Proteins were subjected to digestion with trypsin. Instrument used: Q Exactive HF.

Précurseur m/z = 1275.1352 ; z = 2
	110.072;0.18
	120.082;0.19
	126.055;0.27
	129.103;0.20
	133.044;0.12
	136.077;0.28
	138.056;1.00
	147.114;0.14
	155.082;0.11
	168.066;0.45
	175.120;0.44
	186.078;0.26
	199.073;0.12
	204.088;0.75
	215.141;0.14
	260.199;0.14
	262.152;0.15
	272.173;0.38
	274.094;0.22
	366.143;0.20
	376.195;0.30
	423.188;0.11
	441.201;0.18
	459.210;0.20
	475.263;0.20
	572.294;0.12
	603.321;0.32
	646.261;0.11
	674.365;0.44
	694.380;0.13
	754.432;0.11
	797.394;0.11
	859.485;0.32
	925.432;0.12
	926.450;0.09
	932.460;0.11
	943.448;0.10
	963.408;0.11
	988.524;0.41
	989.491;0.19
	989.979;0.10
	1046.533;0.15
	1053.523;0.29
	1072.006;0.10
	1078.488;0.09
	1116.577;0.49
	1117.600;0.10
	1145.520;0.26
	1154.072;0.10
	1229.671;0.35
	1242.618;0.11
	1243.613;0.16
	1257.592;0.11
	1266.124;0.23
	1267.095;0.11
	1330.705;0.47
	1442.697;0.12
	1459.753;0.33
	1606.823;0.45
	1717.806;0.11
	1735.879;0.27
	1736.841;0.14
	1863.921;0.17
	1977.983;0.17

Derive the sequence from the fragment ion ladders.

The precursor appears at m/z 1275.1352 with charge 2+; its neutral mass is 2548.256 Da.

Starting from water plus a proton (19.018), the y series reads from the C-terminus:
y1 175.120: +156.102 = R
y2 262.152: +87.032 = S
y3 376.195: +114.043 = N
y4 475.263: +99.068 = V
y5 603.321: +128.058 = Q
y6 674.365: +71.044 = A
y7 859.485: +185.120 = K(+57.02)
y8 988.524: +129.039 = E
y9 1116.577: +128.053 = Q
y10 1229.671: +113.094 = L/I
y11 1330.705: +101.034 = T
y12 1459.753: +129.048 = E
y13 1606.823: +147.070 = F
y14 1735.879: +129.056 = E
y15 1863.921: +128.042 = Q
y16 1977.983: +114.062 = N
Last y -> MH+ (whole peptide): 571.28 = residues not identified by this step

b series, reading in from the N-terminus, initial value a proton (1.007):
b? 459.210: +458.203 = residues not identified by this step
b? 572.294: +113.084 = L/I
b? 943.448: +371.154 = residues not identified by this step

Reading, N- to C-terminus: [458.203 Da]LNQEFETLQEK[Carbamidomethyl]AQVNSR (unresolved stretches are given as masses). Leu and Ile weigh the same, so both are written L.

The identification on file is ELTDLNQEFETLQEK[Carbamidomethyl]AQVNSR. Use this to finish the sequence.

458.203 = ELTD (calculated 458.201)
Peptide mass: 2548.241 Da (calculated).

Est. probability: 90%
Fragment ions: y9 1116.577 | y11 1330.705 | y13 1606.823 | y6 674.365 | y1 175.120 | y8 988.524 | y10 1229.671 | y12 1459.753 | y5 603.321 | y7 859.485 | y3 376.195 | y14 1735.879 | p-H2O^2 1266.124 | b4 459.210 | y4 475.263 | y16^2 989.491 | imm F 120.082 | b4-H2O 441.201 | y16 1977.983 | y15 1863.921 | y2 262.152 | a2 215.141 | b8-H2O 925.432 | b5 572.294 | y15^2 932.460 | b8 943.448 | y19^2 1154.072